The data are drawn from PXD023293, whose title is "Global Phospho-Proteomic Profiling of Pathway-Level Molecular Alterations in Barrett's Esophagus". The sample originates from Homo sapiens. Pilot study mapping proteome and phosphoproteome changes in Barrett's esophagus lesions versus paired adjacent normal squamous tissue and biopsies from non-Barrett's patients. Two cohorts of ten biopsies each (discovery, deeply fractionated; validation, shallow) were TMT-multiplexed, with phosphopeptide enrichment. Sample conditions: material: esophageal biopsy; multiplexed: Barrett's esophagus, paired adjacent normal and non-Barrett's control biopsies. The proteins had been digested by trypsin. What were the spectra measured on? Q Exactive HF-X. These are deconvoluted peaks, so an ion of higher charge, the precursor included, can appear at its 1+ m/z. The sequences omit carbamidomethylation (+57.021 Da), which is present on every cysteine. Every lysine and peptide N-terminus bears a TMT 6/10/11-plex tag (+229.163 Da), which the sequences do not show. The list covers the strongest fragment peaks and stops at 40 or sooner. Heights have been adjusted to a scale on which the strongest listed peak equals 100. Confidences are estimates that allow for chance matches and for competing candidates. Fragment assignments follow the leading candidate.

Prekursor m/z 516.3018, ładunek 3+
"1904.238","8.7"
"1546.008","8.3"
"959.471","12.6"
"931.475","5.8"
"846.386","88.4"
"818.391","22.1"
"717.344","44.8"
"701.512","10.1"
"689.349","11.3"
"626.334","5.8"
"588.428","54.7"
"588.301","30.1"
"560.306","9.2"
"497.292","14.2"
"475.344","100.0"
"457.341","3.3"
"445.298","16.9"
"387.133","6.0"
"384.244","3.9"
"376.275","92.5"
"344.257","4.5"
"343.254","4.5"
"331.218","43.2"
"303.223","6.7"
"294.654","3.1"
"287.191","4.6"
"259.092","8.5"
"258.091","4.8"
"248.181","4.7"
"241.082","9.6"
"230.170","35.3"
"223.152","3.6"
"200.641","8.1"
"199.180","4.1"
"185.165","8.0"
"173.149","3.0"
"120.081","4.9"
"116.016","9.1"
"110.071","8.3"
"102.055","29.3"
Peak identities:
376.275	y1+
475.344	y2+
588.428	y3+
701.512	y4+
331.218	b1+
588.301	b3+
717.344	b4+
846.386	b5+
959.471	b6+
303.223	a1+
560.306	a3+
689.349	a4+
818.391	a5+
931.475	a6+
241.082	internal-EE-H2O
258.091	internal-PC
259.092	internal-EE
387.133	internal-PCE
102.055	immonium E
230.170	cleaved tag
Possible identities:
  TPCEEILVK 99%
Chemical formula: C63[13C]8H121N13[15N]2O20S | Calculated monoisotopic mass: 1545.8842 Da | Error: -0.4 ppm | Share of listed intensity explained: 83% | Protein match: Filamin-A (FLNA, P21333) | Residues: 2599-2607 | Organism: Homo sapiens | Observed mass: 1545.884 Da | Order taken from the database: P2-C3